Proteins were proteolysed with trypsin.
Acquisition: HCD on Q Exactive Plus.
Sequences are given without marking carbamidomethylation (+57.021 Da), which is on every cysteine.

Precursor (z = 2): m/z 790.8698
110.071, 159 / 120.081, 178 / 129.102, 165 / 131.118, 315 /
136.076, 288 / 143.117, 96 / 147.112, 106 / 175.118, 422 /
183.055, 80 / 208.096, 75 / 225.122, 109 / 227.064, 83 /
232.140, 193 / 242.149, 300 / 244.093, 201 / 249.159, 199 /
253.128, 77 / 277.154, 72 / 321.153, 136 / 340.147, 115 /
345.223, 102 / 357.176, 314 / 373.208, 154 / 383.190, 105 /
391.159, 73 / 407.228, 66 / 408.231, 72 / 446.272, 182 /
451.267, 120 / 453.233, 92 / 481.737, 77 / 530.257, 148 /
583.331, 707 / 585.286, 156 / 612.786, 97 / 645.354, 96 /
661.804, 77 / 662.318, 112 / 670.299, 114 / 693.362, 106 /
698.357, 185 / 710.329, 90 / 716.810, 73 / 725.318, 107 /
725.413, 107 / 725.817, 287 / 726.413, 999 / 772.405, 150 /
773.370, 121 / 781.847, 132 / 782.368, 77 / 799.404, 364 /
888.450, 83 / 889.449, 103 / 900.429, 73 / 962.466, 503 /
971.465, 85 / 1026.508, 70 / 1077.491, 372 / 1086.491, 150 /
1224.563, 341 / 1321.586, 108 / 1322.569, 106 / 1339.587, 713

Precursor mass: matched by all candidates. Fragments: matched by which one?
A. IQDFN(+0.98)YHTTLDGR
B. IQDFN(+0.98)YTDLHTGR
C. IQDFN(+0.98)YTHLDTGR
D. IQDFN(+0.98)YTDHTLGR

Choose D, IQDFN(+0.98)YTDHTLGR. b and y ions matched: 12 for A, 14 for B, 13 for C and 16 for D.

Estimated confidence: confident, 99%
Explained peaks: 175.118 (y1), 232.140 (y2), 345.223 (y3), 446.272 (y4), 583.331 (y5), 698.357 (y6), 799.404 (y7), 962.466 (y8), 481.737 (y8^2), 1077.491 (y9), 1224.563 (y10), 612.786 (y10^2), 1339.587 (y11), 670.299 (y11^2), 242.149 (b2), 357.176 (b3), 1321.586 (y11-H2O), 1322.569 (y11-NH3), 725.318 (y12-H2O^2), 725.817 (y12-NH3^2), 225.122 (b2-NH3), 340.147 (b3-NH3), 244.093 (int QD), 391.159 (int QDF), 110.071 (imm. H), 120.081 (imm. F), 136.076 (imm. Y)